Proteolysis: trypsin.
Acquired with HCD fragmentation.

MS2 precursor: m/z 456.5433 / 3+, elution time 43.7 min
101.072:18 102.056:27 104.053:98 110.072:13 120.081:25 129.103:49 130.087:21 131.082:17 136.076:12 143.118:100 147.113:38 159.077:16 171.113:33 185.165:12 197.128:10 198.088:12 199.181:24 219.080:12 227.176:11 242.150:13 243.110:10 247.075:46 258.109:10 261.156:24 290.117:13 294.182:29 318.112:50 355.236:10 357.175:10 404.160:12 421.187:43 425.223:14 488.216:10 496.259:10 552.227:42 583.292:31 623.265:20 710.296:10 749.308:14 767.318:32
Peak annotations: 147.11 [y1 +K]; 261.16 [y2 +N]; 131.08 [y2^2+]; 421.19 [y3 +C[Carbamidomethyl]]; 552.23 [y4 +M]; 623.27 [y5 +A]; 710.30 [y6 +S]; 767.32 [y7 +G]; 171.11 [b2 +AV]; 488.22 [b5 +MDA]; 129.10 [y1-H2O]; 130.09 [y1-NH3]; 404.16 [y3-NH3]; 749.31 [y7-H2O]; 583.29 [b6-H2O]; 143.12 [a2]; 159.08 [int(SA)]; 219.08 [int(MD-CO)]; 242.15 [int(ALG)]; 247.08 [int(MD)]; 290.12 [int(SAM)]; 318.11 [int(MDA)]; 357.18 [int(DALG)]; 104.05 [imm(M)]
Matches: {"AVMDALGSAMC[Carbamidomethyl]NK": "almost certain"}
Modified residues: carbamidomethylation on C11 | Chemical formula: C54H94N16O19S3 | Error: +2.7 ppm | Order not shown by the fragments: A1-V2, M3-A5